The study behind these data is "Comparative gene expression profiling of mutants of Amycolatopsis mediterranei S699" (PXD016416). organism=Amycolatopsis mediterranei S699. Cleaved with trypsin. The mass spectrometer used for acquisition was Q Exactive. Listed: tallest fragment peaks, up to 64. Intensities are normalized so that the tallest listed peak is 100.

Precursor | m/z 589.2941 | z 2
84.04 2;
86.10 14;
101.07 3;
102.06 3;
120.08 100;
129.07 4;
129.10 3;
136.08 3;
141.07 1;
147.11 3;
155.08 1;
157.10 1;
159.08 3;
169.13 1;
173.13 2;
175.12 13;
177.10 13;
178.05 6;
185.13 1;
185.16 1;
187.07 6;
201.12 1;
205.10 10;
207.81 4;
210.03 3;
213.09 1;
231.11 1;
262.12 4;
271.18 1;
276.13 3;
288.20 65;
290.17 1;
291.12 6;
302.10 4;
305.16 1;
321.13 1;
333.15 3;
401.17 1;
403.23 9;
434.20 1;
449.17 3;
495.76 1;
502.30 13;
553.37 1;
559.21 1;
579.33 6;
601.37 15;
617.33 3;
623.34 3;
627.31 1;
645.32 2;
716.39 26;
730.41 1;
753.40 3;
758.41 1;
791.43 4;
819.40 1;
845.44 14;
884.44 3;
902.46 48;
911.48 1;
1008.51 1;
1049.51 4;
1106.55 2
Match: AGFGEDVVDIR 99%
PTMs: none; Explained intensity: 84%; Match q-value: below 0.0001
Peaks accounted for:
- y1, 175.12
- y2, 288.20
- y3, 403.23
- y4, 502.30
- y5, 601.37
- y6, 716.39
- y7, 845.44
- y8, 902.46
- y9, 1049.51
- y10, 1106.55
- b2, 129.07
- b3, 276.13
- b4, 333.15
- y2-NH3, 271.18
- y8-H2O, 884.44
- b6-H2O, 559.21
- a2, 101.07
- a4, 305.16
- internal GE-CO, 159.08
- internal GF-CO, 177.10
- internal GE, 187.07
- internal GF, 205.10
- internal GFG, 262.12
- internal GED, 302.10
- internal GEDV, 401.17
- internal FGED, 449.17
- immonium E-H2O, 84.04
- immonium L/I, 86.10
- immonium E, 102.06
- immonium F, 120.08
Likely interfering peptide: SPSM[+15.9949]LLIPGTSSPGHLR [z=3] - y5 579.33, b6 645.32, y7 753.40, b7 758.41